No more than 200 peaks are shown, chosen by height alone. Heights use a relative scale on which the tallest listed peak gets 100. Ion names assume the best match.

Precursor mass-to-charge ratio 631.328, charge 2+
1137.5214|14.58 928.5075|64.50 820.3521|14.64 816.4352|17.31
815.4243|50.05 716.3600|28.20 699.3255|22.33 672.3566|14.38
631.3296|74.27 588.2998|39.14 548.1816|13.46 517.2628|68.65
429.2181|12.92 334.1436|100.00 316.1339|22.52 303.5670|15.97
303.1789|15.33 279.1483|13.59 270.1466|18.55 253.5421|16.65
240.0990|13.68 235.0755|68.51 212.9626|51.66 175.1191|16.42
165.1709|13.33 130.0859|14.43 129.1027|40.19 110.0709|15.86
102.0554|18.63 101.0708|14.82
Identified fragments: 334.1436 [b3], 631.3296 [prec^2], 517.2628 [y5], 235.0755 [b2], 928.5075 [y9], 815.4243 [y8], 129.1027 [y1-H2O], 588.2998 [y6], 716.3600 [y7], 316.1339 [b3-H2O], 699.3255 [y7-NH3], 102.0554 [immonium E], 270.1466 [b3-CH4SO], 816.4352 [y8 iso1], 101.0708 [immonium Q], 130.0859 [y1-NH3], 429.2181 [b4-H2O]
Match: M[Oxidation]SVIVQAPSGEK
Conf.: almost certain, 99%
Modifications: oxidation on M1
Molecular formula: C53H92N14O19S
Explained intensity: 75%
Backbone bonds with an ion: 6 of 11
Species: Bos taurus

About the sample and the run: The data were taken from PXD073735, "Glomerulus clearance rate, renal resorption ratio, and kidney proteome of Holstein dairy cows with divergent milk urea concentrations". The sample analysed here came from Bos taurus. For digestion, trypsin was used. The mass spectrometer used for acquisition was Q Exactive HF.